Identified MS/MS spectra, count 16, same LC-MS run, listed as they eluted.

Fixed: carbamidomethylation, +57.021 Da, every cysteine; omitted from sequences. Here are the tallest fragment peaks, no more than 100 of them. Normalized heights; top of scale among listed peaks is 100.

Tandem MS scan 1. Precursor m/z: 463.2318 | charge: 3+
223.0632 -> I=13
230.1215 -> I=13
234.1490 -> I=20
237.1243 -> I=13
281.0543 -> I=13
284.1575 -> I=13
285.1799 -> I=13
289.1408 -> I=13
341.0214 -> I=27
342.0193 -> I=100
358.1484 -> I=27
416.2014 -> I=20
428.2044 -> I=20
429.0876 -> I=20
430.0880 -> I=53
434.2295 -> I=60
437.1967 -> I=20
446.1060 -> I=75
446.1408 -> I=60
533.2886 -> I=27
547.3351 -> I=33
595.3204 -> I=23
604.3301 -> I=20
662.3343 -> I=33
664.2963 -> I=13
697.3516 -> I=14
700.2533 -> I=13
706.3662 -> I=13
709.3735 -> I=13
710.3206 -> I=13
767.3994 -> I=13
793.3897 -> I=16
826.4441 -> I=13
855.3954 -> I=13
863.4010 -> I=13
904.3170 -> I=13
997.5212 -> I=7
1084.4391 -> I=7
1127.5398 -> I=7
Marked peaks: y2 at 234.15; y4 at 434.23; y5 at 533.29; y6 at 662.33; y7 at 793.39; b5 at 595.32; b7 at 855.40; b7^2+ at 428.20
Best candidate: KHEISMEVAESK
Est. probability: 90%
Molecular formula: C58H98N16O21S

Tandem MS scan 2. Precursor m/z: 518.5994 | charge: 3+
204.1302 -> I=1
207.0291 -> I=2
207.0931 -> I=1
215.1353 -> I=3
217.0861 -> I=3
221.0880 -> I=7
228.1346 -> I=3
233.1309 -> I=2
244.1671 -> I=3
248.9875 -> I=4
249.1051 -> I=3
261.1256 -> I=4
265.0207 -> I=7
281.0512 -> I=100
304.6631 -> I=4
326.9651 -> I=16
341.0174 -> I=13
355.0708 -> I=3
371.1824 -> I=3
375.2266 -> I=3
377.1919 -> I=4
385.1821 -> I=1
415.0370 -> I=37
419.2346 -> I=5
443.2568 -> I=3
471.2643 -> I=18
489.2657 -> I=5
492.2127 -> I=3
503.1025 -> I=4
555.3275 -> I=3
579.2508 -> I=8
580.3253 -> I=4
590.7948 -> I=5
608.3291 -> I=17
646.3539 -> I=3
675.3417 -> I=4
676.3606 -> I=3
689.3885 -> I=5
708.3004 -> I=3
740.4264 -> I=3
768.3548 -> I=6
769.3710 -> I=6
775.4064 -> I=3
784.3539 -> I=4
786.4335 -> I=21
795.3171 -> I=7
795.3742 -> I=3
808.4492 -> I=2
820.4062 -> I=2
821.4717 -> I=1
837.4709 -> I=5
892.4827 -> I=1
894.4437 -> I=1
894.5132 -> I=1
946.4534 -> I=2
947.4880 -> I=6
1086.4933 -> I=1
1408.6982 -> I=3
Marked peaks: y3 at 375.23; y4 at 489.27; y6 at 689.39; y7 at 786.43; y8 at 946.45; b4 at 471.26; b5 at 608.33; b5^2+ at 304.66; b6 at 768.35
Best candidate: RNTVHCPTVNLDK
Est. probability: 99%
Molecular formula: C64H108N22O21S

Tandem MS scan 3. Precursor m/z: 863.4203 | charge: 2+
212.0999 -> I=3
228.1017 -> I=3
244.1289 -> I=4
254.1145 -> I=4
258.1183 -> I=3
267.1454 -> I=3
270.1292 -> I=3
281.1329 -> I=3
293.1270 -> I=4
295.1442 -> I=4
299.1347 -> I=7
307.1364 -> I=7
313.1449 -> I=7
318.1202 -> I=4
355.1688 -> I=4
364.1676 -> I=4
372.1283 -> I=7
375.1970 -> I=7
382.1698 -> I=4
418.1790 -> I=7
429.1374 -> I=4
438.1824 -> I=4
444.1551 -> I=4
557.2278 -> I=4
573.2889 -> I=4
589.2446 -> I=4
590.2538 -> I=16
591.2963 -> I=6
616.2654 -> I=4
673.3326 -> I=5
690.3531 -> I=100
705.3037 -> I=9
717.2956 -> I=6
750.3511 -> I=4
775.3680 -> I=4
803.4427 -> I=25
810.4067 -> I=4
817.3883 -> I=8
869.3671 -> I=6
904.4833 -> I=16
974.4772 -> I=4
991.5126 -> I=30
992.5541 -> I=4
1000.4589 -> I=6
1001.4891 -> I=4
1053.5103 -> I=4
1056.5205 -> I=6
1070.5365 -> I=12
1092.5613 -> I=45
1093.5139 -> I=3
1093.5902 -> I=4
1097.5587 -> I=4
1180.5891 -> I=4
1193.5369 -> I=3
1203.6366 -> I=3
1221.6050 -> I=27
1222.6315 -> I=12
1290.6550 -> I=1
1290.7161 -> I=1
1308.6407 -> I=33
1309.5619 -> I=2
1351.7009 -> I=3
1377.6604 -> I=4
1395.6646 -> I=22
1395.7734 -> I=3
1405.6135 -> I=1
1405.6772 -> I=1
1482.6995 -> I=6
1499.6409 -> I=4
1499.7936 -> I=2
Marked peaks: y3 at 375.20; y6 at 690.35; y7 at 803.44; y8 at 904.48; y9 at 991.51; y10 at 1092.56; y11 at 1221.61; y12 at 1308.64; y13 at 1395.66; y14 at 1482.70; b3 at 244.13; y6-NH3 at 673.33; y13-H2O at 1377.66; b8-H2O at 717.30
Best candidate: AATSSSETSTIPAFAER
Est. probability: 99%
Molecular formula: C72H116N20O29

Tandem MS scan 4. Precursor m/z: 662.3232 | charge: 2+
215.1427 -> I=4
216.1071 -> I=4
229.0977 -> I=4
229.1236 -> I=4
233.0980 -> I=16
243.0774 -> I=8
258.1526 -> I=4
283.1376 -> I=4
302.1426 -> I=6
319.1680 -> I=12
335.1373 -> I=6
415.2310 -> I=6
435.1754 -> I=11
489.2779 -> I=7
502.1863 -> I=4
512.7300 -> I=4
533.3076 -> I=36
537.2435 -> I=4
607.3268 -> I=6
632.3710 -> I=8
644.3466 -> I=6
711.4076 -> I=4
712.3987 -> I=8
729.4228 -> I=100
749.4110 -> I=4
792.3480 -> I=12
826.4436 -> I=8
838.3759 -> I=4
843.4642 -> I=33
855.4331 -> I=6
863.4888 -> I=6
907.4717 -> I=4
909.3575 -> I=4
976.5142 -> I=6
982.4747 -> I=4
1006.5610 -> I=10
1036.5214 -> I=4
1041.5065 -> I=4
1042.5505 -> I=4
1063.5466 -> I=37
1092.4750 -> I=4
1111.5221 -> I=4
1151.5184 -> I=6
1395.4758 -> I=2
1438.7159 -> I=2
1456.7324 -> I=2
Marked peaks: y3 at 319.17; y5 at 533.31; y6 at 632.37; y7 at 729.42; y8 at 843.46; y10 at 1063.55; y3-NH3 at 302.14; y4-NH3 at 415.23; y7-H2O at 711.41; y7-NH3 at 712.40; y8-NH3 at 826.44; b2-H2O at 243.08; a2 at 233.10
Best candidate: EMGYNPVTLGSR
Est. probability: 99%
Molecular formula: C56H90N16O19S
Organism: Oncorhynchus mykiss

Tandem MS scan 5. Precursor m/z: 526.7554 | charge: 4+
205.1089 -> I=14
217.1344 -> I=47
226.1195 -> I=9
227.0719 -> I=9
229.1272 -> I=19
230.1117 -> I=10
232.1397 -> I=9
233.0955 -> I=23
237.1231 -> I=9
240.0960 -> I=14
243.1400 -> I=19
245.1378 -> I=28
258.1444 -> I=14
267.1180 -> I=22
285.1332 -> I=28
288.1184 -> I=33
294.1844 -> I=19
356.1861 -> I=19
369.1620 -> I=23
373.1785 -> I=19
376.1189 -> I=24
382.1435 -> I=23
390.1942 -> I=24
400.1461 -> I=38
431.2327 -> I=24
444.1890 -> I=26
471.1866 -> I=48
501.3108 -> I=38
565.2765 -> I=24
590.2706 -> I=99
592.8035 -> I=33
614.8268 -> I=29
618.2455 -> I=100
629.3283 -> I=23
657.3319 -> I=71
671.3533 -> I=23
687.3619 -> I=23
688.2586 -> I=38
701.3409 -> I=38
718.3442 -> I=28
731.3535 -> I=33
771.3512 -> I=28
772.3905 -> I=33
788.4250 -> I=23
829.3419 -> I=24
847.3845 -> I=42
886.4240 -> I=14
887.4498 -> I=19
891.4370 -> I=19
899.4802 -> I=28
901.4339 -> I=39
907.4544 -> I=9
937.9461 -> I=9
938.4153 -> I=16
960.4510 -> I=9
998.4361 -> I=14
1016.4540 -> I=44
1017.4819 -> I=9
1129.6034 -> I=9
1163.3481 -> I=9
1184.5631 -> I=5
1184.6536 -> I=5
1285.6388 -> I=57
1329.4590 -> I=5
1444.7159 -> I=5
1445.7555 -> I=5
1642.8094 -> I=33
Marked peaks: y2 at 294.18; y3 at 431.23; y5 at 657.33; y7 at 899.48; y10^2+ at 592.80; y11 at 1285.64; y14 at 1642.81; y16^2+ at 937.95; b3 at 230.11; b5-H2O at 444.19; b7-H2O at 688.26; TGE internal at 288.12
Best candidate: ASATMEDITGEVKNPEHFK
Est. probability: 90%
Molecular formula: C90H142N24O32S

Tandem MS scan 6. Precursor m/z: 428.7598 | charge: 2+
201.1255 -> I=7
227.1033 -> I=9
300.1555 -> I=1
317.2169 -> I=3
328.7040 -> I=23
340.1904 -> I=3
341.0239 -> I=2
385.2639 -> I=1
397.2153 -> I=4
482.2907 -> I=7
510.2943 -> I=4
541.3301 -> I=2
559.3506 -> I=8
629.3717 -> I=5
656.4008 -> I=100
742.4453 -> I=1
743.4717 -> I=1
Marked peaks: y3 at 317.22; y5 at 559.35; y6 at 656.40; y6^2+ at 328.70; b2 at 201.13; y5-H2O at 541.33; PE internal at 227.10; ELG internal at 300.16; LPE internal at 340.19; PELGL internal at 510.29
Best candidate: SLPELGLK
Est. probability: 90%
Molecular formula: C39H69N9O12

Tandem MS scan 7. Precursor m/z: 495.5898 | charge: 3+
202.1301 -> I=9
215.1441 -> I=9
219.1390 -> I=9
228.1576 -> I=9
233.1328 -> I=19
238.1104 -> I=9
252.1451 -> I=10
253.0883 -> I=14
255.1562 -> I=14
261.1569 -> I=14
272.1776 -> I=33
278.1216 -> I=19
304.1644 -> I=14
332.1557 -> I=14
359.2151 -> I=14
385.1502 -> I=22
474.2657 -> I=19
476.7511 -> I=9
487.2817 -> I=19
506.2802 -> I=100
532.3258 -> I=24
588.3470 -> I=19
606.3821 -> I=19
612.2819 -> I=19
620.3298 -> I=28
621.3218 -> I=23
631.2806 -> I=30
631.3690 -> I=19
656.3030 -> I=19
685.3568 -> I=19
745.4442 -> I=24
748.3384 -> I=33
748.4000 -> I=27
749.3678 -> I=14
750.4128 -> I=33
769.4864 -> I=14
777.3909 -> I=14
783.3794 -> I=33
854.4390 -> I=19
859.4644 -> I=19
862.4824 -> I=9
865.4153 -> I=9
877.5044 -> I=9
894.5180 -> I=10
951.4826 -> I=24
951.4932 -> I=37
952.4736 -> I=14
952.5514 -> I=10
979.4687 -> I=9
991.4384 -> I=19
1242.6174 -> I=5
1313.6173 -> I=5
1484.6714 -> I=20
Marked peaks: y4 at 506.28; y5 at 620.33; y6 at 783.38; y7 at 854.44; y8 at 951.48; b7 at 865.42; b8 at 979.47; a2 at 272.18
Best candidate: WLAYPAYNPPHR
Est. probability: 90%
Molecular formula: C72H97N19O16

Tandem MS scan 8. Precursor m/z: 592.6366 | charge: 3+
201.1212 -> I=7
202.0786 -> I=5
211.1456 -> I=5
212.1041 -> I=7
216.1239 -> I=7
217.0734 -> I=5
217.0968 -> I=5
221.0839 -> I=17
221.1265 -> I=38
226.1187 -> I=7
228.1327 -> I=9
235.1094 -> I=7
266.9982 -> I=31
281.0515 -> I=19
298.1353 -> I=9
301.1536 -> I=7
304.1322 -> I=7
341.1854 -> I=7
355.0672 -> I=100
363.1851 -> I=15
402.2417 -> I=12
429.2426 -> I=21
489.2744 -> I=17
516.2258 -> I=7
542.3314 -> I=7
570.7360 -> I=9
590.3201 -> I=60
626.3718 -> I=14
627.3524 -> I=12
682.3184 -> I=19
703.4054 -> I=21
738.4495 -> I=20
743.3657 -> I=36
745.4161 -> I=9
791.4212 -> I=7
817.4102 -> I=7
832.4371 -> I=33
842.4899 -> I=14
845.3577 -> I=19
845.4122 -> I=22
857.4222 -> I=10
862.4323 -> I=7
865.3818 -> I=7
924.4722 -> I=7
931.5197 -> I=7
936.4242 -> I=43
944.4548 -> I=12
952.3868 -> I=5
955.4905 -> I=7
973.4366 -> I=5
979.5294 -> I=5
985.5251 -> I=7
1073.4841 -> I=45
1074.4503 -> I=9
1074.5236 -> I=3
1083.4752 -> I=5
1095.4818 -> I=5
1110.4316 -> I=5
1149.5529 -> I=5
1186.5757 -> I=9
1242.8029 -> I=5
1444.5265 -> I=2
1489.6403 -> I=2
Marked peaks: y3 at 402.24; y4 at 489.27; y5 at 590.32; y6 at 703.41; y7 at 832.44; y8 at 931.52; b7 at 682.32; b8 at 845.36; b9 at 944.45; b10 at 1073.48; b11 at 1186.58
Best candidate: LASAHDSYVEITSNLR
Est. probability: 90%
Molecular formula: C76H122N22O27

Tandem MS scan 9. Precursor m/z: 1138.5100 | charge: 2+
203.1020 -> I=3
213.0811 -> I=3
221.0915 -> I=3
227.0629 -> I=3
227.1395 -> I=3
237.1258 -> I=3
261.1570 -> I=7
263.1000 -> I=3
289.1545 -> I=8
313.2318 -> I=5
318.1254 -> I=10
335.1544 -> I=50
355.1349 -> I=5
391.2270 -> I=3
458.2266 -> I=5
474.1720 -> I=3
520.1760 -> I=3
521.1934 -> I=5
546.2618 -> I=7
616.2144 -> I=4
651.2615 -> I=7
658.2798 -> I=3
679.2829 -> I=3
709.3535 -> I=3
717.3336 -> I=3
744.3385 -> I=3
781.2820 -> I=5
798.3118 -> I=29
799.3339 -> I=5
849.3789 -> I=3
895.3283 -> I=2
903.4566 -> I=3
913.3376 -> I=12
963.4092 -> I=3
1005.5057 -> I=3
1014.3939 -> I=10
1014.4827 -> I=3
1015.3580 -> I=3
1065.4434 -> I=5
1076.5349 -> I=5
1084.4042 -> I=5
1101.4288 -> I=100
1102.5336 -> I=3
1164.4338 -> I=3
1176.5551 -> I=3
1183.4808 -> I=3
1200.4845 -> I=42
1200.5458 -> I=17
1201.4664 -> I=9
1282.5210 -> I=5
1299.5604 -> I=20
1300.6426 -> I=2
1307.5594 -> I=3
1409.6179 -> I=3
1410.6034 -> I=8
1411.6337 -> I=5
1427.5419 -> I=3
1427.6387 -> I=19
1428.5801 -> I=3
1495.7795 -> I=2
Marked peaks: y2 at 335.15; y5 at 651.26; y6 at 798.31; y7 at 913.34; y8 at 1014.39; y9 at 1101.43; y10 at 1200.48; y11 at 1299.56; y12 at 1427.64; b10 at 1076.53; y2-NH3 at 318.13; y4-NH3 at 520.18; y6-NH3 at 781.28; y7-H2O at 895.33; y9-NH3 at 1084.40; y10-NH3 at 1183.48; y11-NH3 at 1282.52; y12-H2O at 1409.62; y12-NH3 at 1410.60; GY internal at 221.09
Best candidate: GILGYTEDQVVSTDFNSDCR
Est. probability: 90%
Molecular formula: C95H146N26O37S

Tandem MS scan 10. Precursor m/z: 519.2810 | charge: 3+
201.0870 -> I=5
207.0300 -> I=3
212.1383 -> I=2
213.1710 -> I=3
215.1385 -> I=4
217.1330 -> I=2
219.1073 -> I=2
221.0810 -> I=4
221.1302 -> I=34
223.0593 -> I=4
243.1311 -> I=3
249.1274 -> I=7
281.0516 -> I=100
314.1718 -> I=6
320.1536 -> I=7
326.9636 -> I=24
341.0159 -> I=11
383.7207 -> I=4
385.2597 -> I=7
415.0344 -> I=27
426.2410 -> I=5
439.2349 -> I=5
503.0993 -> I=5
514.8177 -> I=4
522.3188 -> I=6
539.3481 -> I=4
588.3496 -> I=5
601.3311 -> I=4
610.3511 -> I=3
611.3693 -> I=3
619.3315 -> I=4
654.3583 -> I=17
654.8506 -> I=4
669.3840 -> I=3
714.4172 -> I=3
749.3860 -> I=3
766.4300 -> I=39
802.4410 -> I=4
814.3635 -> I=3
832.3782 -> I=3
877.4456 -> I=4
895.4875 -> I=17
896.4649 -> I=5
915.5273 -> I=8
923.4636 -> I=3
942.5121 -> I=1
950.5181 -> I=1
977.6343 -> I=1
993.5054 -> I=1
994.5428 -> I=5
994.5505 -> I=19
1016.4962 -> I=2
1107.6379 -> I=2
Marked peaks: y3 at 385.26; y4 at 522.32; y5 at 669.38; y6 at 766.43; y6^2+ at 383.72; y7 at 895.49; y8 at 994.55; y9 at 1107.64; y11^2+ at 654.36; b2 at 249.13; y7-H2O^2+ at 439.23; b9-H2O at 1016.50; a2 at 221.13; AEI internal at 314.17
Best candidate: TFAEIVEPFHPIR
Est. probability: 99%
Molecular formula: C74H110N18O19

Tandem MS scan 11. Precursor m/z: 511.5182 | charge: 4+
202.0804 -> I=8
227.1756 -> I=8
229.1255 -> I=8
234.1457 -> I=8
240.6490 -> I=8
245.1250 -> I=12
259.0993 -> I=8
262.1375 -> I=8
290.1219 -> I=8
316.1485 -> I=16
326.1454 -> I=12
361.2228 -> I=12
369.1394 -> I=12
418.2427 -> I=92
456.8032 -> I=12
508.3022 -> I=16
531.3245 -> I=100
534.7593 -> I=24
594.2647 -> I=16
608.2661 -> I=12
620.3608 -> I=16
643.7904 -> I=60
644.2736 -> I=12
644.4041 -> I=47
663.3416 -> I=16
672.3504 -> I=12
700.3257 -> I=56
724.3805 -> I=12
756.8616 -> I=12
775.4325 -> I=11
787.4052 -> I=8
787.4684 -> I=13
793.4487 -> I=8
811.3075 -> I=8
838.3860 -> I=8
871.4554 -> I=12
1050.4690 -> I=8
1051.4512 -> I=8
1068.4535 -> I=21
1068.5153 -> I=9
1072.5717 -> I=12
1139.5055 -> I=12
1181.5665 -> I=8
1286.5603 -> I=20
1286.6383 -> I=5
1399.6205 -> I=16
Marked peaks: y3 at 361.22; y4 at 418.24; y5 at 531.32; y6 at 644.40; b9 at 1068.45; b10^2+ at 608.27; b11 at 1286.56; b11^2+ at 643.79; b12^2+ at 700.33; b13^2+ at 756.86; y2-NH3 at 245.13; b9-H2O at 1050.47; b9-NH3 at 1051.45; SN internal at 202.08; LI internal at 227.18
Best candidate: KEEHLSNDDFALILGVSR
Est. probability: 90%
Molecular formula: C89H143N25O30

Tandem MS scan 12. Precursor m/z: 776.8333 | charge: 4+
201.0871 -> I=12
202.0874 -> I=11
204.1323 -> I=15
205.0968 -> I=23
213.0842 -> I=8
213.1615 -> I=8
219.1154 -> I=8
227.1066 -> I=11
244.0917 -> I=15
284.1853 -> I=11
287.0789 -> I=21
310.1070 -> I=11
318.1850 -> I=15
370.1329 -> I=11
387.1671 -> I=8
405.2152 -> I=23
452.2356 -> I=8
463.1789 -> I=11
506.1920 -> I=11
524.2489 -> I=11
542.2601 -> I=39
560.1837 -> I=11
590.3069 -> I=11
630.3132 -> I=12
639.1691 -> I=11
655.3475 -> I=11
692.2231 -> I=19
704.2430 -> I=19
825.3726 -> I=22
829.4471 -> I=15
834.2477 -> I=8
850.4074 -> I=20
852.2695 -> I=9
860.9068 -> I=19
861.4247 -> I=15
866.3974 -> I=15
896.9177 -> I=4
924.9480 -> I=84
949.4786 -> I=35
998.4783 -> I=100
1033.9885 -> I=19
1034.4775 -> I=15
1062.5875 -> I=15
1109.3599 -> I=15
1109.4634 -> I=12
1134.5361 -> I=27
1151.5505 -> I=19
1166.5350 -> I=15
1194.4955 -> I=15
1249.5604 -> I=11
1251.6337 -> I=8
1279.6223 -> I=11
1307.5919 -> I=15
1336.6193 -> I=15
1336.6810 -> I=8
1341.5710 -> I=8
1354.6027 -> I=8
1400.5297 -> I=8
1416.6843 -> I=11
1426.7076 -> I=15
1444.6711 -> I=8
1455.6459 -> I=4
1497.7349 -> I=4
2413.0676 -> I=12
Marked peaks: y2 at 204.13; y4 at 405.22; y5 at 542.26; y6 at 655.35; y9 at 1134.54; y10 at 1249.56; y11 at 1336.62; y14^2+ at 825.37; y15^2+ at 860.91; y17^2+ at 924.95; y18^2+ at 998.48; y19^2+ at 1033.99; y21 at 2413.07; b2 at 244.09; b7 at 692.22; b8 at 852.27; b10 at 1109.36; y5-H2O at 524.25; b4-H2O at 370.13; b8-H2O at 834.25; b24-H2O^2+ at 1341.57; AE internal at 201.09; FG internal at 205.10
Best candidate: DQGSCGSCWAFGAAEAISDRYCIHSNGK
Est. probability: 99%
Molecular formula: C128H190N40O45S3

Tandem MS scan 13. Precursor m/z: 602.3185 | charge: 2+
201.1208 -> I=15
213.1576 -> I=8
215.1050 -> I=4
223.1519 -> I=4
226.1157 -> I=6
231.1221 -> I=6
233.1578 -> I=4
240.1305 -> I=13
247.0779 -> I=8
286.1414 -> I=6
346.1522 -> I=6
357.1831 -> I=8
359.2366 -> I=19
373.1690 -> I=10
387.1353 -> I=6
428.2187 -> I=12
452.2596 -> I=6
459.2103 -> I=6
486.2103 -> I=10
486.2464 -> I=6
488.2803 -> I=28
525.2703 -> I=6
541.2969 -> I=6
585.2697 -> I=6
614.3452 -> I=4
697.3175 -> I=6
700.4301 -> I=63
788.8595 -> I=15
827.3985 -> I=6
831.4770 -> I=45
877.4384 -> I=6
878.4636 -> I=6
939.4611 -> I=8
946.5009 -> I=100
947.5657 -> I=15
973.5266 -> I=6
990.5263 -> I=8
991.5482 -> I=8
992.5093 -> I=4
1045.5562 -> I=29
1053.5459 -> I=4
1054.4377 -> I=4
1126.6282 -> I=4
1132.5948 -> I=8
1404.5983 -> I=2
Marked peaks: y3 at 359.24; y4 at 488.28; y6 at 700.43; y7 at 831.48; y8 at 946.50; y9 at 1045.56; y10 at 1132.59; b4 at 373.17; b3-H2O at 240.13; b6-H2O at 585.27; b8-H2O at 827.40; VL internal at 213.16
Best candidate: ASVDMVLEALR
Est. probability: 90%
Molecular formula: C51H90N14O17S
Organism: Oncorhynchus mykiss

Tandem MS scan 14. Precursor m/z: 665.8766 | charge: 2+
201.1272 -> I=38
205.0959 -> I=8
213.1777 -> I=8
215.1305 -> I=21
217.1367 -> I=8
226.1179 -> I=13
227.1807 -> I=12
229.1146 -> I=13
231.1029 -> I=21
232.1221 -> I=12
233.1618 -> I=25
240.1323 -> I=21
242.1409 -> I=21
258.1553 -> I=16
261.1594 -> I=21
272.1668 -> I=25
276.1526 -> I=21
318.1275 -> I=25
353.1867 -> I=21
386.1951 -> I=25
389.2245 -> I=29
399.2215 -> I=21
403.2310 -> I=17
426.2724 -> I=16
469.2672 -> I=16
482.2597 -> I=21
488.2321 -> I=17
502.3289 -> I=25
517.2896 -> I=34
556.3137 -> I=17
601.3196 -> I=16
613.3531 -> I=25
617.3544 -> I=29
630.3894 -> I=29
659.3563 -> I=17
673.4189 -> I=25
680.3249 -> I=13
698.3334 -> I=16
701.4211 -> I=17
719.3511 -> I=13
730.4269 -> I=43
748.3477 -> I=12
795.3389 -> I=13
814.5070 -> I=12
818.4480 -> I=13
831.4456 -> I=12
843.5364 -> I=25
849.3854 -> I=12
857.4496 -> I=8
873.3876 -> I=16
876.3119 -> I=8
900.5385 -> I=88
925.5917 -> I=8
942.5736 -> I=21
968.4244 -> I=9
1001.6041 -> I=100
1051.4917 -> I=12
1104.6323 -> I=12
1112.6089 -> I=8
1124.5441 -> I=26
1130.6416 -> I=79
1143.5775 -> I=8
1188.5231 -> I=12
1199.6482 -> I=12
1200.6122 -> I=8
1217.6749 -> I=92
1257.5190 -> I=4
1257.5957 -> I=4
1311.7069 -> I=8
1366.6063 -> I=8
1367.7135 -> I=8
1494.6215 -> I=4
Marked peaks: y2 at 276.15; y4 at 502.33; y5 at 617.35; y6 at 730.43; y7 at 843.54; y8 at 900.54; y9 at 1001.60; y10 at 1130.64; y11 at 1217.67; b2 at 201.13; b5 at 488.23; b6 at 601.32; y10-H2O at 1112.61; y11-H2O at 1199.65; y11-NH3 at 1200.61
Best candidate: ISETGLIDILEK
Est. probability: 99%
Molecular formula: C59H103N13O21

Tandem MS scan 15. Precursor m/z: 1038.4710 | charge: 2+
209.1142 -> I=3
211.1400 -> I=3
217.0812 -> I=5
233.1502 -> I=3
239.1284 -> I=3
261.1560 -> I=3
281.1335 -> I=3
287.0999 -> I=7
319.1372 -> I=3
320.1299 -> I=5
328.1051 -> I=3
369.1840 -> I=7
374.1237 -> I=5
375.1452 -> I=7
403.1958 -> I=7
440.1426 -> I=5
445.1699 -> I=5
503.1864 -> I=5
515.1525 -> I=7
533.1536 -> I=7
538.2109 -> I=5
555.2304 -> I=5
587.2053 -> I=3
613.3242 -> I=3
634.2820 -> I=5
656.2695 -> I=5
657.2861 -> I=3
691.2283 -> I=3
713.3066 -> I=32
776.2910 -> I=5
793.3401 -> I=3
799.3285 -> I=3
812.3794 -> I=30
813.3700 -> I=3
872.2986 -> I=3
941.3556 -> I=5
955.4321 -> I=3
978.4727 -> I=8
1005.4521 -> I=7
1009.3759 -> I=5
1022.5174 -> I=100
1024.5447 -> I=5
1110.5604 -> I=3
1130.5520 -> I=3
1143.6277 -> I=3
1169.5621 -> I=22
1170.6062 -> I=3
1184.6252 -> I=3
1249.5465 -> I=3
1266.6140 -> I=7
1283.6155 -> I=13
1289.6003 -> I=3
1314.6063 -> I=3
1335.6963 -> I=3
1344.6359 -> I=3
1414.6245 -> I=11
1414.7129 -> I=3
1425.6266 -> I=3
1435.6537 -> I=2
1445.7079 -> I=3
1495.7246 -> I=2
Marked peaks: y4 at 555.23; y5 at 656.27; y6 at 713.31; y7 at 812.38; y9 at 1022.52; y10 at 1169.56; y11 at 1283.62; b2 at 261.16; y3-NH3 at 375.15; y4-NH3 at 538.21; y11-NH3 at 1266.61; y14-H2O^2+ at 813.37; b7-NH3 at 776.29
Best candidate: IFDGDNMNFPLVGTYCGR
Est. probability: 90%
Molecular formula: C91H134N24O28S2

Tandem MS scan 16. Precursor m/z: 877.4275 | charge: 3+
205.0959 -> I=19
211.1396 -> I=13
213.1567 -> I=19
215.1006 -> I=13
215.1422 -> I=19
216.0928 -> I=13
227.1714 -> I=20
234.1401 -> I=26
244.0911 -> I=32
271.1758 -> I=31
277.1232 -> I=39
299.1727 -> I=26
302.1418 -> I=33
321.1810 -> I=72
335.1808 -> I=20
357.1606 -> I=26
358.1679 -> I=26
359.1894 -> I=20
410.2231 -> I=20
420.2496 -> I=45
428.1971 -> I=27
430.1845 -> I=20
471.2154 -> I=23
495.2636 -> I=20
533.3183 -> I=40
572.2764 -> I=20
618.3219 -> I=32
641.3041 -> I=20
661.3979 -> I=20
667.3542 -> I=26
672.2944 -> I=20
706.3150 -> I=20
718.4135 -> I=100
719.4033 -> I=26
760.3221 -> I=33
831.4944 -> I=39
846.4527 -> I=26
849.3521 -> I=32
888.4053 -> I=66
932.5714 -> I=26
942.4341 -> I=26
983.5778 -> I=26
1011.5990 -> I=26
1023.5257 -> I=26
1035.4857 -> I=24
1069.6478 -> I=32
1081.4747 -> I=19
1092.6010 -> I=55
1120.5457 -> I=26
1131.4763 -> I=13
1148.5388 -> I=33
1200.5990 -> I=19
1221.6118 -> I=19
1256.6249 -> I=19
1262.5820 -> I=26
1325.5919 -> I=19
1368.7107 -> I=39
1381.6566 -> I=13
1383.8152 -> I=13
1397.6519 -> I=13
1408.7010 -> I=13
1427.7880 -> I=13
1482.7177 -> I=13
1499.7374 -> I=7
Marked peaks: y3 at 321.18; y4 at 420.25; y6 at 661.40; y7 at 718.41; y8 at 831.49; y11 at 1221.61; y14 at 1482.72; b8 at 888.41; b10 at 1148.54; b12 at 1262.58; y13-NH3 at 1408.70; y19-H2O^2+ at 1035.49; b6-NH3 at 641.30; LGQ internal at 299.17
Best candidate: SVDLKDDDFLGGFECTLGQIVSSK
Est. probability: 90%
Molecular formula: C114H180N28O41S

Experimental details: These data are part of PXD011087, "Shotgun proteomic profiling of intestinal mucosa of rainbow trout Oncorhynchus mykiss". Organism(s): Oncorhynchus mykiss. Digestion enzyme: trypsin. What were the spectra measured on? TripleTOF 5600.